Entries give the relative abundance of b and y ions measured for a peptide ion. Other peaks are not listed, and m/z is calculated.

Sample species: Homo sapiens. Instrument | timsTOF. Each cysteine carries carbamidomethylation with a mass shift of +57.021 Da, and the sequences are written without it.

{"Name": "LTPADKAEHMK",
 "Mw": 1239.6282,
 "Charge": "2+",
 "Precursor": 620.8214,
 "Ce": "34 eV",
 "mz": [215.139, 278.153, 415.212, 615.292, 626.351, 743.387, 858.414, 929.451, 963.489, 1026.504],
 "intensity": [666, 864, 634, 848, 555, 999, 706, 547, 285, 516],
 "ion": ["b2", "y2", "y3", "y5", "b6", "y6", "y7", "y8", "b9", "y9"]}

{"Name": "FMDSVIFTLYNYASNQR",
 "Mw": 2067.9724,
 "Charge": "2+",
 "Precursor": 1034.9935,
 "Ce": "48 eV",
 "mz": [279.116, 394.143, 481.175, 504.252, 575.290, 580.244, 693.328, 738.353, 840.396, 852.396, 941.444, 1015.459, 1054.528, 1128.543, 1217.591, 1229.591, 1376.659, 1489.743, 1494.697, 1588.812],
 "intensity": [234, 633, 751, 172, 618, 859, 496, 205, 604, 507, 291, 999, 97, 187, 331, 740, 402, 413, 115, 169],
 "ion": ["b2", "b3", "b4", "y4", "y5", "b5", "b6", "y6", "b7", "y7", "b8", "y8", "b9", "y9", "b10", "y10", "y11", "y12", "b12", "y13"]}

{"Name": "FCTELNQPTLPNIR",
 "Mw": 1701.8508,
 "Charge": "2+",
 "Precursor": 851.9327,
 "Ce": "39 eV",
 "mz": [288.203, 308.106, 409.154, 499.299, 538.197, 612.383, 651.281, 713.430, 765.324, 810.483, 893.382, 938.542, 1052.585, 1091.483, 1204.567, 1294.711, 1395.759],
 "intensity": [430, 349, 368, 999, 294, 209, 298, 213, 217, 368, 197, 225, 290, 147, 325, 201, 120],
 "ion": ["y2", "b2", "b3", "y4", "b4", "y5", "b5", "y6", "b6", "y7", "b7", "y8", "y9", "b9", "b10", "y11", "y12"]}